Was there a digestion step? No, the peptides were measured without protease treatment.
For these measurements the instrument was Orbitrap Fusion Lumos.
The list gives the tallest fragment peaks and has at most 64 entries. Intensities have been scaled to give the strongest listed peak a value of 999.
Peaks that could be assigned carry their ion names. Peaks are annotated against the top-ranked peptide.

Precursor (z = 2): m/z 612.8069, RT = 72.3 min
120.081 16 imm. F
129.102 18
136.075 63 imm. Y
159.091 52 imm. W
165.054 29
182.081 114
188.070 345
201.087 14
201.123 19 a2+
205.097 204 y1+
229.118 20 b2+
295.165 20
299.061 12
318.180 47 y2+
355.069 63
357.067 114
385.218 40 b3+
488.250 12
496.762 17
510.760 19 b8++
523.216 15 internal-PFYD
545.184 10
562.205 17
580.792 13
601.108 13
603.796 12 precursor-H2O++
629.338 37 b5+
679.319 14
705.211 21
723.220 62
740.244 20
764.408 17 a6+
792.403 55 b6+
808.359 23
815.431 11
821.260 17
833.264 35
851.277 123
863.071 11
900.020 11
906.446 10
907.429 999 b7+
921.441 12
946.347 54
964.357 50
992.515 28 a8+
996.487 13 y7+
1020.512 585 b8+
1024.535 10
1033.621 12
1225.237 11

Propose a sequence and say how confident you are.
VERPFYDLW
Reliability: 0.99
Next best: none

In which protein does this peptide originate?
Ribosome biogenesis protein NOP53 (NOP53, Q9NZM5), residues 188 to 196.